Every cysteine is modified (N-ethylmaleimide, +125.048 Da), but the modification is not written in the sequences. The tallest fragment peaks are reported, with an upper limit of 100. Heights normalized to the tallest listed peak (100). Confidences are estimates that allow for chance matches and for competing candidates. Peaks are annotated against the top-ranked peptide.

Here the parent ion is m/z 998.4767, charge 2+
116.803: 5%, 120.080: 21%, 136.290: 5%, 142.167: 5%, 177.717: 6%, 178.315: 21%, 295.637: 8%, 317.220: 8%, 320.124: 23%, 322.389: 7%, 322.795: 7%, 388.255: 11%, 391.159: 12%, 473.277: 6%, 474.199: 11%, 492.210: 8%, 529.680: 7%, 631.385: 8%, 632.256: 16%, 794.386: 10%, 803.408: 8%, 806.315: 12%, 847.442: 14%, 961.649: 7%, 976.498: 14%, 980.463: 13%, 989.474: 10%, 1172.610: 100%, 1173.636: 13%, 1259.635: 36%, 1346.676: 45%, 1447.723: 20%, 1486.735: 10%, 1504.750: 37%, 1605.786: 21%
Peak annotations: 317.220 (y3+); 388.255 (y4+); 631.385 (y7+); 847.442 (y9+); 976.498 (y10+); 1172.610 (y12+); 1259.635 (y13+); 1346.676 (y14+); 1447.723 (y15+); 1504.750 (y16+); 1605.786 (y17+); 803.408 (y17++); 320.124 (b3+); 391.159 (b4+); 492.210 (b5+); 1486.735 (y16-H2O+); 794.386 (y17-H2O++); 474.199 (b5-H2O+); 632.256 (b7-H2O+); 989.474 (precursor-H2O++); 120.080 (imm(F))
Shortlist:
- DGFATGTSSPVETDTAAAAVK, firm
Mods: none
Mass error: -2.2 ppm
Intensity explained: 79%
Bonds covered: 12 of 20
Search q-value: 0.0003
Organism: Rhodotorula toruloides
Measured neutral mass: 1994.939 Da

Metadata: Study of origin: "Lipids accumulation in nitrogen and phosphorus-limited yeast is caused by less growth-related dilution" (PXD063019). Species in the dataset: Yarrowia lipolytica and Rhodotorula toruloides. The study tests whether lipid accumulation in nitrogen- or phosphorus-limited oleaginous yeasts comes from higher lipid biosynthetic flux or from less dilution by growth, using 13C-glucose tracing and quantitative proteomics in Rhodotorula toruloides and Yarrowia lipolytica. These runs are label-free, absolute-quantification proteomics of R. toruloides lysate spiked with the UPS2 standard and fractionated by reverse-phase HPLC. Sample conditions: strain: IFO0880; material: cells; method: label-free data-dependent acquisition, Orbitrap Fusion Lumos. Proteolytic enzyme: trypsin. Fragmentation = HCD.